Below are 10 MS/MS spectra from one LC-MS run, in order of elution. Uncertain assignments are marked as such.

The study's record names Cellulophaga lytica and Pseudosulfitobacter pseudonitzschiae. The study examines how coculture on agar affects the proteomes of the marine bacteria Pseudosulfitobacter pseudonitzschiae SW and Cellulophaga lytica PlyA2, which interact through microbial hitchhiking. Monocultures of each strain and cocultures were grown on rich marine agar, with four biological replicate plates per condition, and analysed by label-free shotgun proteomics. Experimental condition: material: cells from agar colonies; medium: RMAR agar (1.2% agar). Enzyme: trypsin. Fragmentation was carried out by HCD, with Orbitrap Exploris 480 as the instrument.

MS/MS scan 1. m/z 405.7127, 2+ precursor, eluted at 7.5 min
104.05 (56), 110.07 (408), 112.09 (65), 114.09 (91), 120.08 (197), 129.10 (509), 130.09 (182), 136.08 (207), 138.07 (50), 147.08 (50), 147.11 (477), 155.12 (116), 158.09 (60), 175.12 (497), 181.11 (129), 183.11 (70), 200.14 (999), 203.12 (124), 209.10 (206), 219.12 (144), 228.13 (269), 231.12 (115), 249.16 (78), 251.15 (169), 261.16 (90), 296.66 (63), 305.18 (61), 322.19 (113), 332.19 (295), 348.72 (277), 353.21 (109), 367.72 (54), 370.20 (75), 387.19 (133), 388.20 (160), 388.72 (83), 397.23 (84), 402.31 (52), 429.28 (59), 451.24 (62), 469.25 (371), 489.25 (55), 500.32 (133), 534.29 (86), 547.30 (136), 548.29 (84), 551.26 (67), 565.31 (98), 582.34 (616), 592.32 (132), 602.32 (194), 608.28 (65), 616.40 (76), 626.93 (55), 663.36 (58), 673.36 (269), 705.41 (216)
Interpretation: HALQGER [50%]
Explained peaks: {"y1": 175.12, "y5": 602.32, "y6": 673.36, "b2": 209.10, "b3": 322.19, "y1-NH3": 158.09, "a2": 181.11, "imm. H": 110.07, "imm. R-NH3": 112.09}
Likely also present: NIIHANK [z=2] - y1 147.11, b2 228.13, y2 261.16, y3 332.19, y4 469.25, y5 582.34, b6 663.36

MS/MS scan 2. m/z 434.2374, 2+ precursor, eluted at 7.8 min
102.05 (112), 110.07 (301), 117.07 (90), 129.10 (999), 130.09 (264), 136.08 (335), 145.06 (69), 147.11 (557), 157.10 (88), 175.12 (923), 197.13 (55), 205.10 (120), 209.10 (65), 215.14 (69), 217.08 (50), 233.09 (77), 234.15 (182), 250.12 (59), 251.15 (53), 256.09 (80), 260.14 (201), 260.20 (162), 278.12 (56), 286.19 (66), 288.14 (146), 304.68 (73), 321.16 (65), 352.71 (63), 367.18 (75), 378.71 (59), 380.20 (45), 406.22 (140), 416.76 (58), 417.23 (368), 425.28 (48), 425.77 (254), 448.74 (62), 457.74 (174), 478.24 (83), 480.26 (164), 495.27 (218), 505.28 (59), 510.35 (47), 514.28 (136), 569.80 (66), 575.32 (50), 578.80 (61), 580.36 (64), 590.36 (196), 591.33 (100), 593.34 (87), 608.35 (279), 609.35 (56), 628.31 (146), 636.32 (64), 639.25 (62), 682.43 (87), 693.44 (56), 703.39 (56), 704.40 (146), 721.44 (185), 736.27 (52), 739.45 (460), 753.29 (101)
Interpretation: YNSSIRK [35%]
Explained peaks: {"y1": 147.11, "y5": 590.36, "y6": 704.40, "y6^2+": 352.71, "b2": 278.12, "y1-H2O": 129.10, "y1-NH3": 130.09, "y2-NH3": 286.19, "a2": 250.12, "imm. Y": 136.08}

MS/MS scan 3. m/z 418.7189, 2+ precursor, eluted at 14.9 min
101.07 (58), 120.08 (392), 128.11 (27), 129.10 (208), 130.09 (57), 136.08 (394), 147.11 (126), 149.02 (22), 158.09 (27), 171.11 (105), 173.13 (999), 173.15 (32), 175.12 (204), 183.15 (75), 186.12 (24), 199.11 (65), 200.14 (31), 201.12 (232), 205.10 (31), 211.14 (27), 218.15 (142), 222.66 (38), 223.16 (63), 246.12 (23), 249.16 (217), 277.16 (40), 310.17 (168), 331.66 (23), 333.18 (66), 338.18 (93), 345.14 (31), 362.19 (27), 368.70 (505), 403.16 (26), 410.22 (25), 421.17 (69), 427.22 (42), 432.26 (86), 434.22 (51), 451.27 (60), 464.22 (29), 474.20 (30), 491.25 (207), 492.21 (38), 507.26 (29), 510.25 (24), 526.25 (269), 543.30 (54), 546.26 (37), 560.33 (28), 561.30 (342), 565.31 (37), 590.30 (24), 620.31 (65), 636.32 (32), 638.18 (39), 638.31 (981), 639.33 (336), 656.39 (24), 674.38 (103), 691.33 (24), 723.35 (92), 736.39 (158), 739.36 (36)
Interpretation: LSEQFGR [40%]
Explained peaks: {"y1": 175.12, "y4": 507.26, "y5": 636.32, "y6": 723.35, "b2": 201.12, "y1-NH3": 158.09, "a2": 173.13, "internal SEQ": 345.14, "internal SEQF": 492.21, "imm. Q": 101.07, "imm. F": 120.08}
Likely also present: TPLSEYK [z=2] - y1 147.11, b2 199.11, y2 310.17, y4 526.25, y5 639.33, b6 691.33, y6 736.39

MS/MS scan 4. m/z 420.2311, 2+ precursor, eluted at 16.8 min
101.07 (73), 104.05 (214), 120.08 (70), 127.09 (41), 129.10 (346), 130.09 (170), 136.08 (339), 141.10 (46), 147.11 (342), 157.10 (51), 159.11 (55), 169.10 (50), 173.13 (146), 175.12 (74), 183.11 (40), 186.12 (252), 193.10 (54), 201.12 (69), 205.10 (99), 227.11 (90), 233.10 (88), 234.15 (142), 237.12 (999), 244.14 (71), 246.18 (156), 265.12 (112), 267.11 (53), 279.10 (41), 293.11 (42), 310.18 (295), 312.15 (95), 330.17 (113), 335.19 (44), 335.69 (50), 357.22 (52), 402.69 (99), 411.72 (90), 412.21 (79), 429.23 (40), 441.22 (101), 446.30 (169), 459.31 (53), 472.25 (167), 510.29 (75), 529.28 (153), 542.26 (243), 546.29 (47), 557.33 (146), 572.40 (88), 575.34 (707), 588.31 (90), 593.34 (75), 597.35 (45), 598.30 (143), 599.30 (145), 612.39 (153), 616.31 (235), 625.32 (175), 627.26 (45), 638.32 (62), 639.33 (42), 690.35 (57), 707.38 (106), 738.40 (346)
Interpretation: TYESIVK [90%]
Elemental formula: C38H62N8O13
Explained intensity: 47%
Bonds covered: 5 of 6
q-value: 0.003
Explained peaks: {"y1": 147.11, "y2": 246.18, "y4": 446.30, "y5": 575.34, "y6": 738.40, "b2": 265.12, "y1-H2O": 129.10, "y1-NH3": 130.09, "y5-H2O": 557.33, "a2": 237.12, "precursor-NH3^2+": 411.72, "internal ESI-H2O": 312.15, "internal ESI": 330.17, "internal ESIV": 429.23, "imm. Y": 136.08}

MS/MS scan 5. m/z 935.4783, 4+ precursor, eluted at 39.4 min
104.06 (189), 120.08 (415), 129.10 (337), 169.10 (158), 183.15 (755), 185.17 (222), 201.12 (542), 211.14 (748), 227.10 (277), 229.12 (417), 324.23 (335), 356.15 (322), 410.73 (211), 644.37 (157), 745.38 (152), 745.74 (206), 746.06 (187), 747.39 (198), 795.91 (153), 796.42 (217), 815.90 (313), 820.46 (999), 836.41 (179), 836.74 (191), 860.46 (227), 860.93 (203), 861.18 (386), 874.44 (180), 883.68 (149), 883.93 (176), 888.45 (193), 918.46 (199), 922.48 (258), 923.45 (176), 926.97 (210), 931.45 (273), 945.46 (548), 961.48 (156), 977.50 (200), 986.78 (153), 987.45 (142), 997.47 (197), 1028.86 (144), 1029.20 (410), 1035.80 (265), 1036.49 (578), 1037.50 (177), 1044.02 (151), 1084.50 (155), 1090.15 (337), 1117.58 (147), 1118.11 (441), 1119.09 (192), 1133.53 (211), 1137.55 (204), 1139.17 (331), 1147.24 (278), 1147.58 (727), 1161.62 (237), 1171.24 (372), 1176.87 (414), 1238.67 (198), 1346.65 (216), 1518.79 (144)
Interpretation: EVAPEEPEVIKHTLFEDEKPEMDLIPTTNFIK [60%]
Explained peaks: {"y7": 820.46, "y7^2+": 410.73, "y13": 1518.79, "y15^2+": 888.45, "y26^3+": 1028.86, "y29^3+": 1147.24, "b2": 229.12, "b15^2+": 860.46, "y1-H2O": 129.10, "a2": 201.12, "imm. F": 120.08, "y26^3+ M+1": 1029.20, "y29^3+ M+1": 1147.58}

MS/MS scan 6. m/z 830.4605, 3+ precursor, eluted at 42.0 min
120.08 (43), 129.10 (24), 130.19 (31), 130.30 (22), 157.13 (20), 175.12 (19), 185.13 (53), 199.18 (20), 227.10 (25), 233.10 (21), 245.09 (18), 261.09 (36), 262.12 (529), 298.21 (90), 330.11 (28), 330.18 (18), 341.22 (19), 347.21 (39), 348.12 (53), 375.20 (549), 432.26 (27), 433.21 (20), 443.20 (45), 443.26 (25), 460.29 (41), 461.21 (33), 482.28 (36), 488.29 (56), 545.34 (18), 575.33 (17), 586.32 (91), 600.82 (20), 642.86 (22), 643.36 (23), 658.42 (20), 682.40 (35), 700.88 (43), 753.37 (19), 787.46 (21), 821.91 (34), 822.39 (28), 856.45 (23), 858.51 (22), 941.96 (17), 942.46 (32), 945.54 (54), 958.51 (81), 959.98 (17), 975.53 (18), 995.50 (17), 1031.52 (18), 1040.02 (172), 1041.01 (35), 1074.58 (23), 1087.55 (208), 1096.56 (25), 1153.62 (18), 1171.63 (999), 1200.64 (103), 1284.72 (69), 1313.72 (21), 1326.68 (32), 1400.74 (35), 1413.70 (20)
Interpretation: KPDAKEPFAALAFKIATDPFVGR [40%]
Explained peaks: {"y1": 175.12, "y5": 575.33, "y9": 975.53, "y9-NH3": 958.51, "b7-NH3^2+": 375.20, "imm. F": 120.08}
Likely also present: FNIIPESAELIGTVR [z=2] - b2 262.12, y4 432.26, b4 488.29, y5 545.34, y6 658.42, y7 787.46, y8 858.51, y10 1074.58, y11 1171.63, y12 1284.72

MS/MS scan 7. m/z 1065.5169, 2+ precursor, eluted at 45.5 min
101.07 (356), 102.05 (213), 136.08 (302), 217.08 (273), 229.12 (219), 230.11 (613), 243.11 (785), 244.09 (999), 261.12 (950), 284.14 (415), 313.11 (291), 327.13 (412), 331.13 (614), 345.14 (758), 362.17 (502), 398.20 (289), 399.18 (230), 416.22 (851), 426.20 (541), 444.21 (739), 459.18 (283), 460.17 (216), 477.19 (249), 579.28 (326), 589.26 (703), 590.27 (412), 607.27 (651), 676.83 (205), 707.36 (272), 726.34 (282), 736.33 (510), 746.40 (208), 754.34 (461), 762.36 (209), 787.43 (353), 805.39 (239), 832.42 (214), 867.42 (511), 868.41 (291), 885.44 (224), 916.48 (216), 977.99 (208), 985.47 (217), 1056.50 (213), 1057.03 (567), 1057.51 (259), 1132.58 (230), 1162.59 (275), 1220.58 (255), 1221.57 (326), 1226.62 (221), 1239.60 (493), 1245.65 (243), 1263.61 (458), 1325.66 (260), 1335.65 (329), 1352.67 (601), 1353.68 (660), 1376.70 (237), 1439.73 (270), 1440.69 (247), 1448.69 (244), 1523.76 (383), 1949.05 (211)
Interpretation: unassigned

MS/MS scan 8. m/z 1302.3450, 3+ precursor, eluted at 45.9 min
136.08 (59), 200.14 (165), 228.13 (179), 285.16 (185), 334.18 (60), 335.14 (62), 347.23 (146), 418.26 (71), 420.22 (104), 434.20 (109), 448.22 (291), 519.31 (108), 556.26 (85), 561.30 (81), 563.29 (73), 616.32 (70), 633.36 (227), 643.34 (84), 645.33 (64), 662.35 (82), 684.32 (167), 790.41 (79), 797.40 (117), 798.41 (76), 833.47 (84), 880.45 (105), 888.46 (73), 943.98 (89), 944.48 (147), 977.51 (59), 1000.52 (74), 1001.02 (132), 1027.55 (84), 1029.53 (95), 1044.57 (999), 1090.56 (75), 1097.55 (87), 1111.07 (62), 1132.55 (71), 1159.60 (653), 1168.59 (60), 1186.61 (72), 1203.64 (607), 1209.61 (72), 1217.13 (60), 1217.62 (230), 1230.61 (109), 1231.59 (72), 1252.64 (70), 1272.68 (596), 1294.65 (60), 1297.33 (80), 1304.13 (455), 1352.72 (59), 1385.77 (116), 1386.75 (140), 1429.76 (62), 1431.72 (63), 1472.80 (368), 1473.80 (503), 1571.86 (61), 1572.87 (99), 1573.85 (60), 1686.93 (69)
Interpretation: unknown

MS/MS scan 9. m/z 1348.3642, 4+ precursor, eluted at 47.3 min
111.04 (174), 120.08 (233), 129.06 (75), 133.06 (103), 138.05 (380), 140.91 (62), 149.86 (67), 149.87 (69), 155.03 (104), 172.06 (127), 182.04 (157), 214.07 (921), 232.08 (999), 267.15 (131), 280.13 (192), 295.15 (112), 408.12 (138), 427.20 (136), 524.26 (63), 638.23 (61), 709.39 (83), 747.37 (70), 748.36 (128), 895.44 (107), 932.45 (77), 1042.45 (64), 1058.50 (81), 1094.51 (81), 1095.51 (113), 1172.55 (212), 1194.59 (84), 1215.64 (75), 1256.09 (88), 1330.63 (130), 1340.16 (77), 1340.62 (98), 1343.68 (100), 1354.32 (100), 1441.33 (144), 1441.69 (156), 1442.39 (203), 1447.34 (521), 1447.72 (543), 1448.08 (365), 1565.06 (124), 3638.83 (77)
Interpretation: unassigned

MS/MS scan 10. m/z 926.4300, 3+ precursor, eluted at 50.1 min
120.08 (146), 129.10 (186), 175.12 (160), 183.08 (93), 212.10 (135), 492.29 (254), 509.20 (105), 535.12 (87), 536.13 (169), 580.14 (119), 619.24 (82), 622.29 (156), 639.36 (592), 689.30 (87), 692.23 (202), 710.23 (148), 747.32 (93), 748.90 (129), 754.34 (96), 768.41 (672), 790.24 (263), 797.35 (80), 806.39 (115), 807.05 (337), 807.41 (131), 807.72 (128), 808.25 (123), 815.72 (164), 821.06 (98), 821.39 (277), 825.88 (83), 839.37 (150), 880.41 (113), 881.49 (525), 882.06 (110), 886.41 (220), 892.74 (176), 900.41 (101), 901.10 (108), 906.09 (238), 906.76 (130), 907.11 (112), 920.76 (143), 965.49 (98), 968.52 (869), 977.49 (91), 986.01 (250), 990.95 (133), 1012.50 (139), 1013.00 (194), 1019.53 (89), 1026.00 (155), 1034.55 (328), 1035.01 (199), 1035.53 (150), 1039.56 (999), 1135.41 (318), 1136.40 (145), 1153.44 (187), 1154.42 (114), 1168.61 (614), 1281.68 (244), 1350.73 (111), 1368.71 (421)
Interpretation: not identified